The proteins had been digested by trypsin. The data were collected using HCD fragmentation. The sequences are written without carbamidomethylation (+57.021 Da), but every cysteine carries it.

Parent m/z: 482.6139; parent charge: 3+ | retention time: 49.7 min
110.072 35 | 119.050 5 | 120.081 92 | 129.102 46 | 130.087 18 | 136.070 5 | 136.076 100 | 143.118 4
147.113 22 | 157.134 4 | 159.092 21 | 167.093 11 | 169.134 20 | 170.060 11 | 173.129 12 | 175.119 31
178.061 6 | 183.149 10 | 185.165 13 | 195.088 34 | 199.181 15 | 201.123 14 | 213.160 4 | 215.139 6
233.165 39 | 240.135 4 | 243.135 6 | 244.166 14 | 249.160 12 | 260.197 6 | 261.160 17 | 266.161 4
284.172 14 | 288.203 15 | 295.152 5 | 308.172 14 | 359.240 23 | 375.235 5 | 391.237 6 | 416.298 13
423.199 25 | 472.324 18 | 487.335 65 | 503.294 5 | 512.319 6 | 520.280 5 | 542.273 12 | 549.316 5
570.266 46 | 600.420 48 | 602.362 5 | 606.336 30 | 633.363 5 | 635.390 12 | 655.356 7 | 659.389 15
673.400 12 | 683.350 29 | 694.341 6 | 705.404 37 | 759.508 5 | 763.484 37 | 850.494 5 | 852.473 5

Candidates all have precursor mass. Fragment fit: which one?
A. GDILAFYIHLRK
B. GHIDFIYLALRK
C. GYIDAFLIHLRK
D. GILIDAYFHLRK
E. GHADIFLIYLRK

B, peptide GHIDFIYLALRK. Per candidate, the matched b and y ions number 2 for A, 11 for B, 2 for C, 2 for D and 3 for E.

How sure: 99%
Peak identities: {"Imm-H": 110.072, "Imm-F": 120.081, "y1-H2O": 129.102, "y1-NH3": 130.087, "Imm-Y": 136.076, "y1": 147.113, "a2": 167.093, "b2": 195.088, "int(FI-CO)": 233.165, "int(FI)": 261.160, "b3": 308.172, "y3": 416.298, "b4": 423.199, "y4": 487.335, "y8++": 512.319, "a5": 542.273, "b5": 570.266, "y5": 600.420, "a6": 655.356, "b6": 683.350, "y6": 763.484}